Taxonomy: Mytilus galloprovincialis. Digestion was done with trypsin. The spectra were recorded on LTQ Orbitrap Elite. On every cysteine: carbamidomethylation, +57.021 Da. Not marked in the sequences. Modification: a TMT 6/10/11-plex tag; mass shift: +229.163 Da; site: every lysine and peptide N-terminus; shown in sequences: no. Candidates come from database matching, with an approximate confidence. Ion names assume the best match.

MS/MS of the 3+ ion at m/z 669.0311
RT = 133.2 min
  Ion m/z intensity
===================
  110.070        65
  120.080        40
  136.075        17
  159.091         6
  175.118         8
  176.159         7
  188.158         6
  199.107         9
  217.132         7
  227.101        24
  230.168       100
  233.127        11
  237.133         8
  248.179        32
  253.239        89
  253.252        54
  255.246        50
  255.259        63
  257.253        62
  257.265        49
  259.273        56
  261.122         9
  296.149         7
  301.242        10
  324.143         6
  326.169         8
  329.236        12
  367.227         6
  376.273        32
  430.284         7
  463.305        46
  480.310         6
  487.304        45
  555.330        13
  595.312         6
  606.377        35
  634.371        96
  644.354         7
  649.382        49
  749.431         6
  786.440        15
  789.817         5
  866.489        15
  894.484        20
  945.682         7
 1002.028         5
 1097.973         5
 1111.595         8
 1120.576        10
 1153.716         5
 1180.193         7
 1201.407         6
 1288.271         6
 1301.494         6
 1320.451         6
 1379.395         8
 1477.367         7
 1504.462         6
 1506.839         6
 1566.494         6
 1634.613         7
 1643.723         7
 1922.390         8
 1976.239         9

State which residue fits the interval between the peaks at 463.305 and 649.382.
Peak-to-peak difference 186.077; matches tryptophan (W), residue mass 186.079.

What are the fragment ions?
immonium H: 110.070
immonium F: 120.080
immonium Y: 136.075
immonium W: 159.091
whole tag: 230.168
a1: 301.242
int PEV: 326.169
b1: 329.236
y1: 376.273
b2: 430.284
y2: 463.305
b3: 487.304
a4: 606.377
b4: 634.371
y3: 649.382
y4: 786.440
a6: 866.489
b6: 894.484
y7: 1111.595
b8: 1120.576

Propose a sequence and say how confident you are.
VTGFPYPEVHWSK (99%)

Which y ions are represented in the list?
y1, y2, y3, y4 and y7.

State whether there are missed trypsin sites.
The peptide contains none.